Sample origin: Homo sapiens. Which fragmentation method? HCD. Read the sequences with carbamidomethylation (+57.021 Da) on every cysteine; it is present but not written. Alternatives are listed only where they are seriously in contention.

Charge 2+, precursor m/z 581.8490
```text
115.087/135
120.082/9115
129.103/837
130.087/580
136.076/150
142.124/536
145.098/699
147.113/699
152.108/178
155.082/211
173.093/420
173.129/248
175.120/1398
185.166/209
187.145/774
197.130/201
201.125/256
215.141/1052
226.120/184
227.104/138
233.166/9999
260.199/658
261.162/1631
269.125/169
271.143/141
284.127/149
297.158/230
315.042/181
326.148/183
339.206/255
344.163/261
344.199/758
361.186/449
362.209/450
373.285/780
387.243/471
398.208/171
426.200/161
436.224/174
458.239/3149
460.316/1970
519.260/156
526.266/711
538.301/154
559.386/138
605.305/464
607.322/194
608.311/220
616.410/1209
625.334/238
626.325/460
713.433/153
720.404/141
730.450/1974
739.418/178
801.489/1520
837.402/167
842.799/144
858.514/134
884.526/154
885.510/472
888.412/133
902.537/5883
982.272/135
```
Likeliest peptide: FITANGVSLLK
P(correct): 99%
Modified residues: none
Elemental formula: C54H91N13O15
Calculated monoisotopic mass: 1161.6758 Da
Precursor error: +6.6 ppm
Explained intensity: 77%
Protein: Protein unc-45 homolog A (UNC45A, Q9H3U1)
Protein positions: 473-483
Organism: Homo sapiens
Observed mass: 1161.683 Da
Stretches of unproven order: F1-I2
What each peak is: 147.11 y(1), 260.20 y(2), 373.29 y(3), 460.32 y(4), 559.39 y(5), 616.41 y(6), 730.45 y(7), 801.49 y(8), 902.54 y(9), 261.16 b(2), 362.21 b(3), 129.10 y(1)-H2O, 130.09 y(1)-NH3, 884.53 y(9)-H2O, 885.51 y(9)-NH3, 344.20 b(3)-H2O, 233.17 a(2), 145.10 internal TA-CO, 155.08 internal TA-H2O, 173.09 internal TA, 173.13 internal SL-CO, 187.15 internal IT-CO, 197.13 internal IT-H2O, 201.13 internal SL, 215.14 internal IT, 271.14 internal NGV, 120.08 imm(F)